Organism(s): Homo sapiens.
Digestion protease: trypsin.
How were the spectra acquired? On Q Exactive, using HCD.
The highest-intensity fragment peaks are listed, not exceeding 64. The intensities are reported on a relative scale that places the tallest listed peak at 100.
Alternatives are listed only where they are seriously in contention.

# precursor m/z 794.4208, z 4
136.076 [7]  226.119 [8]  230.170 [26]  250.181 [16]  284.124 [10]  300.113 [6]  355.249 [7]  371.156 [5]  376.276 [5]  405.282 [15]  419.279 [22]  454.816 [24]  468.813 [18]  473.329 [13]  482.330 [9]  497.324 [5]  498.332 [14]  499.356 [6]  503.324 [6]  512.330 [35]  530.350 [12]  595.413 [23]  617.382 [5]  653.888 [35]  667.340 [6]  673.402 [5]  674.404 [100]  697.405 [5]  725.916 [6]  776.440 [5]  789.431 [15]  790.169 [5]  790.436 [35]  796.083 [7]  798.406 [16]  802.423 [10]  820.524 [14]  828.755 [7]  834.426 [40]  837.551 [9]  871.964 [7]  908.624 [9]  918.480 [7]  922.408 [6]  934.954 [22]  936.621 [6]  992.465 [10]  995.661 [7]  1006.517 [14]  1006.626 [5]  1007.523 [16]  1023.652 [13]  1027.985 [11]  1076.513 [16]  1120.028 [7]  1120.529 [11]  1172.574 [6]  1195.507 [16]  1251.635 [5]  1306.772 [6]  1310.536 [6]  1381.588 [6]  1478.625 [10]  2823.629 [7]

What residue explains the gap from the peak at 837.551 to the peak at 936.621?
The distance between the peaks is 99.070, which fits the residue mass of valine (V), 99.068.

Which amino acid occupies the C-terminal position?
K (lysine).

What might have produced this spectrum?
[TMT6plex]-LRLPQVSPADSGEYVC[Carbamidomethyl]RVEN[Deamidated]GSGPK[TMT6plex]
Match confidence: 99%
Other contenders: n/a

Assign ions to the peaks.
136.076 [imm(Y)], 226.119 [internal PQ], 230.170 [tag ion], 250.181 [b(2)^2+], 284.124 [internal PAD], 355.249 [b(4)^2+], 371.156 [internal SPAD], 376.276 [y(1)], 419.279 [b(5)^2+], 468.813 [b(6)^2+], 473.329 [y(2)], 482.330 [b(2)-NH3], 499.356 [b(2)], 503.324 [b(7)-H2O^2+], 512.330 [b(7)^2+], 530.350 [y(3)], 595.413 [b(3)-NH3], 617.382 [y(4)], 653.888 [b(10)^2+], 667.340 [y(10)^2+], 674.404 [y(5)], 697.405 [b(11)^2+], 725.916 [b(12)^2+], 789.431 [y(6)], 790.169 [precursor-NH3^4+], 790.436 [b(13)^2+], 796.083 [b(19)^3+], 798.406 [y(12)^2+], 820.524 [b(5)-NH3], 834.426 [b(20)^3+], 837.551 [b(5)], 871.964 [b(14)^2+], 908.624 [a(6)], 918.480 [y(7)], 934.954 [y(15)^2+], 936.621 [b(6)], 992.465 [y(16)^2+], 995.661 [a(7)], 1006.626 [b(7)-NH3], 1023.652 [b(7)], 1027.985 [y(17)^2+], 1076.513 [y(18)^2+], 1120.028 [y(19)^2+], 1120.529 [y(19)^2+ M+1], 1306.772 [b(10)]

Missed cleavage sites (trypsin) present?
Total missed: 2 (after R2 and R17).